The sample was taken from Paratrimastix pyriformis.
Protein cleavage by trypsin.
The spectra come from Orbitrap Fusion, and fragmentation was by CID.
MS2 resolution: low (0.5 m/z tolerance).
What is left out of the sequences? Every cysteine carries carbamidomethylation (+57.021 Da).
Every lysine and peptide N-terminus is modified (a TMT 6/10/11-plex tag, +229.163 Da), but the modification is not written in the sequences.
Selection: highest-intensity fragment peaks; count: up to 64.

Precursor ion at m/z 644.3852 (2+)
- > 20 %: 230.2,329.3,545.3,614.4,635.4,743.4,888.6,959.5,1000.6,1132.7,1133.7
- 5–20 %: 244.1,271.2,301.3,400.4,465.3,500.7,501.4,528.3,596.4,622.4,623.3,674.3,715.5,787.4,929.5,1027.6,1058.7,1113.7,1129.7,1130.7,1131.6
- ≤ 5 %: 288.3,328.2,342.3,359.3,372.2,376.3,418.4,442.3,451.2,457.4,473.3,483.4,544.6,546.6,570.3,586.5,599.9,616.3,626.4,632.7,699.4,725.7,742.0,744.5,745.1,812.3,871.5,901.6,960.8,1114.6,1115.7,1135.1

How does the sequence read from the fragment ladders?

Neutral mass 1286.756 Da (precursor m/z 644.3852, 2+).

The y series goes from the C-terminus, and its starting value is water plus a proton (19.018):
y2 288.3: +269.3 = tentatively L/I + R, order unknown
y3 359.3: +71.0 = A
y4 545.3: +186.0 = W
y5 674.3: +129.0 = E
y6 787.4: +113.1 = L/I
y7 888.6: +101.2 = T
y8 959.5: +70.9 = A
MH+ - last y ion: 328.3 = V with the terminal +229.16

b ladder, read from the N-terminal end, beginning with a proton (1.007):
b1 329.3: +328.3 = V with the terminal +229.16
b2 400.4: +71.1 = A
b3 501.4: +101.0 = T
b4 614.4: +113.0 = L/I
b5 743.4: +129.0 = E
b6 929.5: +186.1 = W
b7 1000.6: +71.1 = A
b8 1113.7: +113.1 = L/I
Remaining mass between the last b ion and MH+ - H2O: 156.1 = R

We match the spectrum to VATIEWALR, calculated mass 1286.755 Da. Telling L from I takes more than these masses.

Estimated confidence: near certain
What each peak is: y(2)-NH3 (271.2), y(2) (288.3), a(1) (301.3), b(1) (329.3), y(3)-NH3 (342.3), y(3) (359.3), a(2) (372.2), b(2) (400.4), a(3) (473.3), b(3)-H2O (483.4), b(3) (501.4), y(4)-NH3 (528.3), y(4) (545.3), a(4) (586.5), b(4)-H2O (596.4), b(4) (614.4), precursor-H2O 2+ (635.4), y(5) (674.3), a(5) (715.5), b(5) (743.4), b(5) iso1 (744.5), y(6) (787.4), y(7)-NH3 (871.5), y(7) (888.6), b(6) (929.5), y(8) (959.5), b(7) (1000.6), b(8) (1113.7), b(8) iso1 (1114.6)